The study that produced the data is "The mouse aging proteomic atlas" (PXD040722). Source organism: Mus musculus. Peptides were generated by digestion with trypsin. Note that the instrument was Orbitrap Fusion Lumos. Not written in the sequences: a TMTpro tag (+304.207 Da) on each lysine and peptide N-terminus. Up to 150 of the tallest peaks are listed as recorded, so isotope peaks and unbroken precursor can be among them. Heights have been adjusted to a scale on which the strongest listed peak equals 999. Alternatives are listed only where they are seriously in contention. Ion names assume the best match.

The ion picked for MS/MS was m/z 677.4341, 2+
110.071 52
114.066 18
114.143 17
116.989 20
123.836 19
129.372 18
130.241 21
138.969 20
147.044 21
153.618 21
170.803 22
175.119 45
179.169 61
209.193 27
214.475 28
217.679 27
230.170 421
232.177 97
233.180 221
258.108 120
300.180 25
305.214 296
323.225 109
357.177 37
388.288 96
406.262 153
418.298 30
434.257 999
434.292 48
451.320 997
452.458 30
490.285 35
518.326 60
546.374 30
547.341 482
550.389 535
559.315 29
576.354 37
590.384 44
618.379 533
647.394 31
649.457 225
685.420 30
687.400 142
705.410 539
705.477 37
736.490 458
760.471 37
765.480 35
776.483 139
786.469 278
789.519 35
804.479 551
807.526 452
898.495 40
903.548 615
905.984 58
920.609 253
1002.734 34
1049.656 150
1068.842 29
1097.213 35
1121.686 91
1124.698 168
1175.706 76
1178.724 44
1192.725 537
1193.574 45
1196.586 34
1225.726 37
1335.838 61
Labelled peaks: y1+ +K 451.320 | y2+ +V 550.389 | y3+ +V 649.457 | y4+ +S 736.490 | y5+ +A 807.526 | y6+ +I 920.609 | b1+ +E 434.257 | b2+ +I 547.341 | b3+ +A 618.379 | b4+ +S 705.410 | b5+ +V 804.479 | b6+ +V 903.548 | y1-NH3+ 434.292 | y5-H2O+ 789.519 | b4-H2O+ 687.400 | b5-H2O+ 786.469 | a1+ 406.262 | a3+ 590.384 | a5+ 776.483 | intact tag 305.214
Shortlist:
* EIASVVK, probability 99%
PTMs: only the fixed ones
Elemental formula: C49[13C]14H110N10[15N]4O17
Error: +0.9 ppm
Intensity explained: 69%
Bond coverage: 6 of 6
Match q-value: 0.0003
Neutral mass: 1352.854 Da
Order taken from the database: none